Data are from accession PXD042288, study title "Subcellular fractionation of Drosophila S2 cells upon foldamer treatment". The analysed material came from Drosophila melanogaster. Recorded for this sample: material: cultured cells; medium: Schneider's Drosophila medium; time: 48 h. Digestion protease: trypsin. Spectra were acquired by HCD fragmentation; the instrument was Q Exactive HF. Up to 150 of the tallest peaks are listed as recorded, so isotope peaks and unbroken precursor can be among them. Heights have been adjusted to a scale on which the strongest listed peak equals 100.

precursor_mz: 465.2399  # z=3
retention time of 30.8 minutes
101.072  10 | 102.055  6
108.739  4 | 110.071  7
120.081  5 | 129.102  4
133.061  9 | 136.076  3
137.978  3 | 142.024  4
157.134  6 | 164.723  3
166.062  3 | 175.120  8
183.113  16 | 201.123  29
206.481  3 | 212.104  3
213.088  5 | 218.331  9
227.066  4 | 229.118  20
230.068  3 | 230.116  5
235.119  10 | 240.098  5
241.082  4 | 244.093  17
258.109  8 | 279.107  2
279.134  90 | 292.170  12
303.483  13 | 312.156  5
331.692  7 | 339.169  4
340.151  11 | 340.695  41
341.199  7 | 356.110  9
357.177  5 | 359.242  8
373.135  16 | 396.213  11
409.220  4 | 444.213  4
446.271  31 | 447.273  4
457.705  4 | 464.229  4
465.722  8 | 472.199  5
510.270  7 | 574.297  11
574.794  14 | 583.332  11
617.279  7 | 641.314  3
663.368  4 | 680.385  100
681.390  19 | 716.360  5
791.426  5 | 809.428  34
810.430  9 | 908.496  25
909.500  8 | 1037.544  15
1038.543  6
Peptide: LDQEVEPHSALR (99%)
Molecular formula: C59H96N18O21
Calculated mass: 1392.6997 Da
Precursor error: -1.3 ppm
Matched intensity: 69%
Organism: Drosophila melanogaster
Neutral mass: 1392.698 Da
Stretches of unproven order: L1-D2, A10-L11
Peaks accounted for: 101.072 is Q immonium, 102.055 is E immonium, 110.071 is H immonium, 175.120 is y1, 201.123 is a2, 229.118 is b2, 230.116 is QE-CO internal, 235.119 is PH internal, 240.098 is QE-H2O internal, 244.093 is DQ internal, 258.109 is QE internal, 292.170 is y5++, 331.692 is y6-H2O++, 339.169 is b3-H2O, 340.151 is b3-NH3, 340.695 is y6++, 341.199 is y6++ 13C, 357.177 is b3, 359.242 is y3, 373.135 is DQE internal, 396.213 is y7-H2O++, 409.220 is HSAL internal, 446.271 is y4, 447.273 is y4 13C, 510.270 is y9-H2O++, 574.297 is y10-H2O++, 574.794 is y10-NH3++, 583.332 is y5, 663.368 is y6-NH3, 680.385 is y6, 681.390 is y6 13C, 791.426 is y7-H2O, 809.428 is y7, 810.430 is y7 13C, 908.496 is y8, 909.500 is y8 13C, 1037.544 is y9, 1038.543 is y9 13C